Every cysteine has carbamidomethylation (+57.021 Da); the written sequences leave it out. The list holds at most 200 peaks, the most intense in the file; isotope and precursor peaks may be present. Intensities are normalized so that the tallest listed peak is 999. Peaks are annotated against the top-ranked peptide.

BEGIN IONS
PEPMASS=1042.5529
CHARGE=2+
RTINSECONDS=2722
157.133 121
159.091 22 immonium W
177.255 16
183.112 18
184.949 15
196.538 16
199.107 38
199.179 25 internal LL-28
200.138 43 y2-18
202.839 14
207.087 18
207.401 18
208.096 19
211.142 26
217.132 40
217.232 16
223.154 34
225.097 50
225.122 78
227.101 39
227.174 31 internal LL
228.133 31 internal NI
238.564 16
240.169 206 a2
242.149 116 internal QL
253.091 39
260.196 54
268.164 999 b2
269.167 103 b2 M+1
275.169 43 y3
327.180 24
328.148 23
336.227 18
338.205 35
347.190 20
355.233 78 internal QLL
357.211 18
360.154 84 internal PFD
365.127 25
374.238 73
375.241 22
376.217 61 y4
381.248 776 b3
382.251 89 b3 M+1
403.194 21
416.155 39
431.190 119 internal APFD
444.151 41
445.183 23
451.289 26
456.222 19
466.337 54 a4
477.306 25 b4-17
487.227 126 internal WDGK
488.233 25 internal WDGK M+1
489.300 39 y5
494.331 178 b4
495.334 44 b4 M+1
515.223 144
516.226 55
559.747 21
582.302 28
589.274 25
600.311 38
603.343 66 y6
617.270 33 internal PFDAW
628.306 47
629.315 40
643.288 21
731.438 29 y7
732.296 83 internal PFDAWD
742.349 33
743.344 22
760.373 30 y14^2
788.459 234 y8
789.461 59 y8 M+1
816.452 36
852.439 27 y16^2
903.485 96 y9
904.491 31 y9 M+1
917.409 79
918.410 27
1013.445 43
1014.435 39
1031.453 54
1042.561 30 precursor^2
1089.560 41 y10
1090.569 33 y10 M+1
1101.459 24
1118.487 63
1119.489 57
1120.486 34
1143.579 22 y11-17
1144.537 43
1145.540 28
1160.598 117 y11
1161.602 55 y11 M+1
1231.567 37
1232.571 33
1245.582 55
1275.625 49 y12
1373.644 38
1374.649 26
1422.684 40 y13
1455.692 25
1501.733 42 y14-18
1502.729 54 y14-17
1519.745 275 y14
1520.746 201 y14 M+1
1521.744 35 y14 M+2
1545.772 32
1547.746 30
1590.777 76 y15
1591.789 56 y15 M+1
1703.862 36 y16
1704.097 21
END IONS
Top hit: [+26.0157]-LQLLAPFDAWDGKNITGAK [strong]
Monoisotopic mass: 2083.1102 Da | Explained intensity: 68% | Protein: Aconitate hydratase A (Fjoh_1952, A5FII8) | Organism: Flavobacterium johnsoniae | Observed mass: 2083.091 Da

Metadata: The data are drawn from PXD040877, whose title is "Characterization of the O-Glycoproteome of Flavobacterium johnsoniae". Source species: Flavobacterium johnsoniae UW101. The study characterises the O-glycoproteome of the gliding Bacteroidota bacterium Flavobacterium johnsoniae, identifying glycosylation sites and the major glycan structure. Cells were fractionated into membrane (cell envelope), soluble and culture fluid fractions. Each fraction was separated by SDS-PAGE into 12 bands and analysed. Recorded for this sample: strain: UW101; material: soluble fraction; extract: SDS-PAGE gel bands, trypsin digest. The enzyme used for digestion was trypsin. The mass spectrometer used for acquisition was Orbitrap Fusion Lumos.